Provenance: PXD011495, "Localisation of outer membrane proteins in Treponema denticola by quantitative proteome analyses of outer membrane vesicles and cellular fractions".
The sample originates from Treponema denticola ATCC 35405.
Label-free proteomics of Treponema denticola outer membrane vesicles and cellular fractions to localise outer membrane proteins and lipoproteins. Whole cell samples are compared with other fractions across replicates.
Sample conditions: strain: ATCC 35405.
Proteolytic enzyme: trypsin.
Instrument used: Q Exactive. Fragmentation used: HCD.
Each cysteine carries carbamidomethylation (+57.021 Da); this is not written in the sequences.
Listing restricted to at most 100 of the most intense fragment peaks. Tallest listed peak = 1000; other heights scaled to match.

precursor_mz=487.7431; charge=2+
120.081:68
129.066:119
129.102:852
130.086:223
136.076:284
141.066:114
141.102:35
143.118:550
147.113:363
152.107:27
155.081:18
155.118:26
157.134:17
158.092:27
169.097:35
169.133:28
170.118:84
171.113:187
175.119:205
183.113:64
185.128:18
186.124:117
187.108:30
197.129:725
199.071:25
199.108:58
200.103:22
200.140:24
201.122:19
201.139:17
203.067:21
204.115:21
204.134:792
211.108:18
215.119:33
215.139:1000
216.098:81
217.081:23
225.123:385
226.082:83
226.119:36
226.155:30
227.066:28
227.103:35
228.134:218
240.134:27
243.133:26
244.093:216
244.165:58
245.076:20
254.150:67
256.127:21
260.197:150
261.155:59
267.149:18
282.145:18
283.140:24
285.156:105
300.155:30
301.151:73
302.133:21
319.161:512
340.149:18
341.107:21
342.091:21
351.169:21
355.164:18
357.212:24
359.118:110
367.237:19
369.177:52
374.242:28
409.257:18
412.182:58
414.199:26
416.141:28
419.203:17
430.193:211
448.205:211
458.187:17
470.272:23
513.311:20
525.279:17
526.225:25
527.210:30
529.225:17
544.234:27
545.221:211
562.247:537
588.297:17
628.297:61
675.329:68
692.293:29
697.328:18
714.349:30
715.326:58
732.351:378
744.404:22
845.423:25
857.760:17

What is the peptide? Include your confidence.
{"ELGLNEN[Deamidated]GK": "high, 99%"}

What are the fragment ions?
[(129.10, "y1-H2O"), (130.09, "y1-NH3"), (143.12, "internal LG-CO"), (147.11, "y1"), (171.11, "internal LG"), (186.12, "y2-H2O"), (187.11, "y2-NH3"), (200.14, "internal LN-CO"), (204.13, "y2"), (215.14, "a2"), (216.10, "internal NE-CO"), (217.08, "internal EN[Deamidated]-CO"), (225.12, "b2-H2O"), (226.08, "internal NE-H2O"), (227.07, "internal EN[Deamidated]-H2O"), (228.13, "internal LN"), (243.13, "b2"), (244.09, "internal NE"), (245.08, "internal EN[Deamidated]"), (282.15, "b3-H2O"), (285.16, "internal GLN"), (300.16, "b3"), (301.15, "y3-H2O"), (302.13, "y3-NH3"), (319.16, "y3"), (341.11, "internal NEN[Deamidated]-H2O"), (359.12, "internal NEN[Deamidated]"), (414.20, "internal GLNE"), (416.14, "internal NEN[Deamidated]G"), (430.19, "y4-H2O"), (448.21, "y4"), (544.23, "y5-H2O"), (545.22, "y5-NH3"), (562.25, "y5"), (675.33, "y6"), (715.33, "y7-NH3"), (732.35, "y7")]

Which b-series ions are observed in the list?
b2 and b3.